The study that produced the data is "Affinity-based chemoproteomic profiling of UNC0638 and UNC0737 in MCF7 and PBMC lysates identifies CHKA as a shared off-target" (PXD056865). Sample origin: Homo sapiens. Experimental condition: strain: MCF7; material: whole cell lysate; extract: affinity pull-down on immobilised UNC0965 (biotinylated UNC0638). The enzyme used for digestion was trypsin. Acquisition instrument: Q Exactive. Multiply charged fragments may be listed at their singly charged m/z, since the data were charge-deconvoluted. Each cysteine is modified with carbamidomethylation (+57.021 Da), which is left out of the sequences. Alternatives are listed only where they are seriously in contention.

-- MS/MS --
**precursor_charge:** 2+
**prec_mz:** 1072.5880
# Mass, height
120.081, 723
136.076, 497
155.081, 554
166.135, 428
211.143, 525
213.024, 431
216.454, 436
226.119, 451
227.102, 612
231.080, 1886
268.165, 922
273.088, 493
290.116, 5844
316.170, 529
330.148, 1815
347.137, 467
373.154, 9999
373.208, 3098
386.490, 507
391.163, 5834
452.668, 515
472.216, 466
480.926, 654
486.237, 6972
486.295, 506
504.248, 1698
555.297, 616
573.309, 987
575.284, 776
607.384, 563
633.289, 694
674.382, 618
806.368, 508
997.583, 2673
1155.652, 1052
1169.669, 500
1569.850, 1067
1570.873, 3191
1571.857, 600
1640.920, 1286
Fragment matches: 373.208 is y3, 486.295 is y4, 997.583 is y9, 1155.652 is y11, 1640.920 is y16, 290.116 is b2, 391.163 is b3, 504.248 is b4, 575.284 is b5, 1571.857 is b15, 226.119 is b2-CH4SO, 373.154 is b3-H2O, 486.237 is b4-H2O, 155.081 is internal PG, 211.143 is internal PL, 227.102 is internal PE, 268.165 is internal PGL, 120.081 is F immonium
Likeliest peptide: [Carbamyl]-VM[Oxidation]TIAPGLFGTPLLTSLPEK (0.90)
Elemental formula: C98H162N22O29S
Calculated mass: 2143.1599 Da
Error: +0.7 ppm
Intensity explained: 71%
Bond coverage: 9 of 19
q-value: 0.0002
Taxon: Homo sapiens
Stretches of unproven order: V1-M2, P6-F9, G10-T11, P12-T15, P18-K20